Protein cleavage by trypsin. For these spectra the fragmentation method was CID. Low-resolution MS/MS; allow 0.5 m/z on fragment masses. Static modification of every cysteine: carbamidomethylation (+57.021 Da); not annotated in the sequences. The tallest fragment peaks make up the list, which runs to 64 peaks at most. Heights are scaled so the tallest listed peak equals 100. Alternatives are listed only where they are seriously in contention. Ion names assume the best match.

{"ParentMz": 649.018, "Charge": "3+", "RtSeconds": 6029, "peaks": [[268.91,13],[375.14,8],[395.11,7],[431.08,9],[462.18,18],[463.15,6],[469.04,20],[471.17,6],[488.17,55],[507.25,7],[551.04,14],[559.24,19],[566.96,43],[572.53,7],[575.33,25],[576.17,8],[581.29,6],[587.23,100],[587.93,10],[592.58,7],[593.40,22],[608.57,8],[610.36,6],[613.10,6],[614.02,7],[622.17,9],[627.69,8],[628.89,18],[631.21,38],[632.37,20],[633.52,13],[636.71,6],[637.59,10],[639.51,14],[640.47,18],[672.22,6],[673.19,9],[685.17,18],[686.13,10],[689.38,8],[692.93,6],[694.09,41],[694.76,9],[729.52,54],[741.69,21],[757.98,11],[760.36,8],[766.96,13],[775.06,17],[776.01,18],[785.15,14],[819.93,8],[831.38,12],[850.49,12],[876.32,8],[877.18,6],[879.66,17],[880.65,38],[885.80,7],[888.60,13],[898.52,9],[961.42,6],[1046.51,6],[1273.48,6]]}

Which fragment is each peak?
y4	431.08
y5	488.17
y6	559.24
y12^2	593.40
y13^2	628.89
y15^2	766.96
b6	689.38
b7	760.36
b12	1273.48
b12^2	637.59
b13^2	694.09
b14^2	729.52
b17^2	850.49
y5-NH3	471.17
b4-H2O	395.11
b10-H2O^2	507.25
b13-H2O^2 or y14^2	685.17
b15^2 or y15-H2O^2	757.98
b8 or y16^2	831.38

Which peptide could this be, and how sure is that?
AVLEYLAAEALELAGNAAR (confident, 99%)

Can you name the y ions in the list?
y4, y5, y6, y12, y13 and y15.

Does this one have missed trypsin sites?
Count: 0.

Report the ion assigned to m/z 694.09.
m/z 694.09 = b13^2; the first 13 residues (AVLEYLAAEALEL), charge 2+.